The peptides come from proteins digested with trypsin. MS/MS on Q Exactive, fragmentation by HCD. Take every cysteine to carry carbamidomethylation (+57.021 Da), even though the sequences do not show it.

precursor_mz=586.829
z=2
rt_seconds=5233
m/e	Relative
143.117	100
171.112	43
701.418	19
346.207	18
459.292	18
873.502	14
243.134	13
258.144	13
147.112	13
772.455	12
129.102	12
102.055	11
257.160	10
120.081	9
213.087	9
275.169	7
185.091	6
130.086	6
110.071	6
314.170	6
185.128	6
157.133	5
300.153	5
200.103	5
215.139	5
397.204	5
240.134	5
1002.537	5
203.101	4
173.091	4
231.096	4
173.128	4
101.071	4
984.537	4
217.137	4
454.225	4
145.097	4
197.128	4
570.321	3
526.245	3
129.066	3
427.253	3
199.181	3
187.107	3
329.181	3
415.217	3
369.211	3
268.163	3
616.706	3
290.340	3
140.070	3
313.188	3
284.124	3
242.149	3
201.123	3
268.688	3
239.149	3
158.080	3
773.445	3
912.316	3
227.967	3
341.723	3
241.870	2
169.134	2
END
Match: GLETALELAQK
ID confidence: secure
Modifications: none | Molecular formula: C51H89N13O18 | Explained intensity: 80% | Bond coverage: 8 of 10 | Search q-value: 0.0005
Fragment annotation:
101.071 → Q immonium
102.055 → E immonium
129.102 → y1-H2O
130.086 → y1-NH3
143.117 → a2
145.097 → int. TA-CO
147.112 → y1
157.133 → int. AL-CO
171.112 → b2
173.091 → int. TA
185.128 → int. AL
200.103 → int. AQ
203.101 → int. ET-CO
213.087 → int. ET-H2O
215.139 → int. LE-CO
231.096 → int. ET
243.134 → int. LE
257.160 → y2-H2O
258.144 → y2-NH3
275.169 → y2
300.153 → b3
313.188 → int. LAQ
314.170 → int. ALE
329.181 → y3-NH3
346.207 → y3
415.217 → int. LETA
427.253 → int. ALEL
454.225 → b5-H2O
459.292 → y4
570.321 → y5-H2O
701.418 → y6
772.455 → y7
873.502 → y8
984.537 → y9-H2O
1002.537 → y9